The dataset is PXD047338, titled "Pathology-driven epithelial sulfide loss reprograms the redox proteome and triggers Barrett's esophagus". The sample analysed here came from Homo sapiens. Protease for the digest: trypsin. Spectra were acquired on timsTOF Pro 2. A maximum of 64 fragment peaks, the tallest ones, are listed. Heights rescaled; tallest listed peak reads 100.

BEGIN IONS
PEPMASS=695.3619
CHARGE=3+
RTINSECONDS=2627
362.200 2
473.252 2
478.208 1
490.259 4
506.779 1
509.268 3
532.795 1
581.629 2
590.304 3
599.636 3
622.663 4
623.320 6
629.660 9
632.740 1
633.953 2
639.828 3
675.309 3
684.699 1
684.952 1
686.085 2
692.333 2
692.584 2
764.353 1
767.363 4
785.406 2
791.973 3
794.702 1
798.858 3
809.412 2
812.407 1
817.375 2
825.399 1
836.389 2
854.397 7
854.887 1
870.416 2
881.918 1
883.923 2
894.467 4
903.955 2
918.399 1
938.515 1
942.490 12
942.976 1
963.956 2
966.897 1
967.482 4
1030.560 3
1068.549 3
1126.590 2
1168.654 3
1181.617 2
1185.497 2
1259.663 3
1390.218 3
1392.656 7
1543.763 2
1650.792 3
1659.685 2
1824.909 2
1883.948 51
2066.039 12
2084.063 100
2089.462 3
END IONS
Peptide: SLPHENKPLTLSNYQTNK 0.99
Calculated mass: 2083.0698 Da; Bond coverage: 9 of 17; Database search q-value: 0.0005; Species: Homo sapiens; Order not fixed by the main ion series: S1-L2, P3-K7, N13-Y14, T16-K18
Peak labels: [(362.200, "y3"), (490.259, "y4"), (639.828, "y11^2"), (767.363, "y6"), (836.389, "y7-18"), (854.397, "y7"), (903.955, "b16-17^2"), (942.490, "y16^2"), (967.482, "y8"), (1068.549, "y9"), (1181.617, "y10"), (1883.948, "y16"), (2084.063, "precursor")]